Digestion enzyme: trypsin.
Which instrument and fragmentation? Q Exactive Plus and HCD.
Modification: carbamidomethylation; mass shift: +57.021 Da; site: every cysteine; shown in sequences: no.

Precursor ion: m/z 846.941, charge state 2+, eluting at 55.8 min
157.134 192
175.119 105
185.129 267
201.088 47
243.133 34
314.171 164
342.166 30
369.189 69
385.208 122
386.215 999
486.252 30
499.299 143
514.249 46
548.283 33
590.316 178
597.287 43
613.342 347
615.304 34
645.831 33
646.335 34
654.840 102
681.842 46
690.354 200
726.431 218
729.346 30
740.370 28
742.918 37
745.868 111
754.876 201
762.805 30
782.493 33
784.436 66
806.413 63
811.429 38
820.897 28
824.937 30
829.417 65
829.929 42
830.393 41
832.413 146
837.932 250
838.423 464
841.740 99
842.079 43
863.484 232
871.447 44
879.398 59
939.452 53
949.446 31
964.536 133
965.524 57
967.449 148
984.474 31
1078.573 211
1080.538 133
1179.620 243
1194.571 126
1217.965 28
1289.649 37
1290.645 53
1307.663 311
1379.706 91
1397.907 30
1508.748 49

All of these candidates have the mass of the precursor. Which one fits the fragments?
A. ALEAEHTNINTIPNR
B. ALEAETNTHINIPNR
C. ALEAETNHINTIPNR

B fits best.

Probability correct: 99%
Fragment ions: 175.12: y1 | 386.22: y3 | 499.30: y4 | 613.34: y5 | 726.43: y6 | 863.48: y7 | 964.54: y8 | 1078.57: y9 | 1179.62: y10 | 590.32: y10++ | 654.84: y11++ | 1379.71: y12 | 690.35: y12++ | 1508.75: y13 | 754.88: y13++ | 811.43: y14++ | 185.13: b2 | 314.17: b3 | 385.21: b4 | 514.25: b5 | 615.30: b6 | 729.35: b7 | 830.39: b8 | 967.45: b9 | 1080.54: b10 | 1194.57: b11 | 1307.66: b12 | 369.19: y3-NH3 | 681.84: y12-NH3++ | 745.87: y13-H2O++ | 597.29: b6-H2O | 949.45: b9-H2O | 1289.65: b12-H2O | 1290.65: b12-NH3 | 157.13: a2 | 939.45: a9 | 837.93: precursor-H2O++ | 838.42: precursor-NH3++ | 201.09: int. EA | 243.13: int. LE